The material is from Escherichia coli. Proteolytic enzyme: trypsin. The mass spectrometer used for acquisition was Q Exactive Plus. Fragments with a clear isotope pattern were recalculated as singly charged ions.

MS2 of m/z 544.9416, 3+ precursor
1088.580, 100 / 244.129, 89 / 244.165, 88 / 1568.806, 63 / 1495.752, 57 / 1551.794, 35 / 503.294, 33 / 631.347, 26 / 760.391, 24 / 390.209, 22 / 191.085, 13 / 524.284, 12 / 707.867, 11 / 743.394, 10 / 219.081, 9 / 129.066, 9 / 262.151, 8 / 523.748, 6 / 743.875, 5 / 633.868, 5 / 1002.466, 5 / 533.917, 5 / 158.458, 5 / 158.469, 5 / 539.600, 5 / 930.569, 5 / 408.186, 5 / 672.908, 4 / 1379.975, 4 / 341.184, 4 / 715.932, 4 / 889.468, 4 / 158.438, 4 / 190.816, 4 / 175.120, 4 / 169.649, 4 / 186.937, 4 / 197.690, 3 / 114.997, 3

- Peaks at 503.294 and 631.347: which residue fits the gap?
  The gap is 128.053, which matches glutamine (Q), residue mass 128.059.

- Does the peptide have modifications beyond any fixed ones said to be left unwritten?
  Yes, it bears oxidation on M1.

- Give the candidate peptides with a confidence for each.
  M[Oxidation]ALRQEQEQLQSR
Probability correct: 0.99

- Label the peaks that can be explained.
  175.120 y1 | 262.151 y2 | 390.209 y3 | 503.294 y4 | 631.347 y5 | 760.391 y6 | 707.867 y11^2 | 743.394 y12^2 | 219.081 b2 | 1002.466 b8 | 191.085 a2

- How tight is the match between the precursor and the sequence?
  Calc. m/z 544.9423, error -1.2 ppm.

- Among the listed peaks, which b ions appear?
  b2 and b8.